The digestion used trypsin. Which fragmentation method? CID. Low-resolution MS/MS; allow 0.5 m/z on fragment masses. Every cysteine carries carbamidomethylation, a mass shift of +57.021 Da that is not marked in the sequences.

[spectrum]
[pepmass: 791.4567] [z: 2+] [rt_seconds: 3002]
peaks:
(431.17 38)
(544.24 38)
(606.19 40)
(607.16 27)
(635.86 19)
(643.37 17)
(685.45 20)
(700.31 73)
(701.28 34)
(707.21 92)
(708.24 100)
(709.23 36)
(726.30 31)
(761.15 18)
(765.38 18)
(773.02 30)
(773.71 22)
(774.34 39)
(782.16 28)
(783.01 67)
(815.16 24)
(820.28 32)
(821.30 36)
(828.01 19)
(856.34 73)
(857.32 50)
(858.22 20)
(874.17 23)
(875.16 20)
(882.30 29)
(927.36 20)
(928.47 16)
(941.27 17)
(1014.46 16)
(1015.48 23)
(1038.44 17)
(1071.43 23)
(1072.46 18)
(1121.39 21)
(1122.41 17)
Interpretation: IVVAGAGSAGVGVLNAAR
Assignment confidence: 0.99
Chemical formula: C68H120N22O21; Monoisotopic mass: 1580.8998 Da; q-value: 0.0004; Residues the ladder does not order: I1-V2, A4-A6, G10-V11, N15-R18
Labelled peaks: y4 431.17; y5 544.24; y15^2 635.86; y6 643.37; y16^2 685.45; y7 700.31; y7 isotope 701.28; b9-H2O 708.24; b9-H2O isotope 709.23; b9 726.30; b10-H2O 765.38; y9 856.34; y9 isotope 857.32; b11 882.30; y10 927.36; y11 1014.46; b13 1038.44; y12 1071.43; y12 isotope 1072.46